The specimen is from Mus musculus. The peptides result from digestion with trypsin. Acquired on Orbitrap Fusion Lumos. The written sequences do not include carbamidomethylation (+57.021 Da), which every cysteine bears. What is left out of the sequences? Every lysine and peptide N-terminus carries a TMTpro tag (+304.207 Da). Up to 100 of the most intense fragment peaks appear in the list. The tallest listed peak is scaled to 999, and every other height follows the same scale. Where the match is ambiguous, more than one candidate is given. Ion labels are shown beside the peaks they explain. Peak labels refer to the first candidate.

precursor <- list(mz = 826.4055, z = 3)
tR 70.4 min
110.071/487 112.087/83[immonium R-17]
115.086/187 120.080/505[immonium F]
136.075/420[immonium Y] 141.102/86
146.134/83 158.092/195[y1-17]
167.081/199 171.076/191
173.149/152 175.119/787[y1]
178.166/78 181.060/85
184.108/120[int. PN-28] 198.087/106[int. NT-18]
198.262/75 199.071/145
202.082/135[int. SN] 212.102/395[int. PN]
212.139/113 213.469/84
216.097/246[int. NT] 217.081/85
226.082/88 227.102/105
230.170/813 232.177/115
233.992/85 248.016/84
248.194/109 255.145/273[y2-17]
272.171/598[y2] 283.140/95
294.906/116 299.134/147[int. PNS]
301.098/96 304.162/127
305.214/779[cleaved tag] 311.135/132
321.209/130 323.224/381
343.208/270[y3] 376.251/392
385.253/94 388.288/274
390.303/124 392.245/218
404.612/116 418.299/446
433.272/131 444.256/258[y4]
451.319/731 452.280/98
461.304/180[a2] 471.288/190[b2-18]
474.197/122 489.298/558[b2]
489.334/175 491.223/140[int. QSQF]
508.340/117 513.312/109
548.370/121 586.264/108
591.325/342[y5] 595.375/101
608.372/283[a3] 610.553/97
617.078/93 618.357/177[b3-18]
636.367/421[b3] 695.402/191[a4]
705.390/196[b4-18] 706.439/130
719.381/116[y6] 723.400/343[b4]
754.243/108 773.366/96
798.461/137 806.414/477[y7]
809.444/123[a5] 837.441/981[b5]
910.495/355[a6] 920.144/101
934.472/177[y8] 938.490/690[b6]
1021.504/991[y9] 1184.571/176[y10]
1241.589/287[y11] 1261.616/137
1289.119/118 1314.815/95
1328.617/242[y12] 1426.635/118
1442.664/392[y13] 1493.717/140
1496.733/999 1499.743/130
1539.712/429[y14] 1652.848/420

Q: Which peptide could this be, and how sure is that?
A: PSFSNTPNSGYSQSQFTAPR (secure, 99%)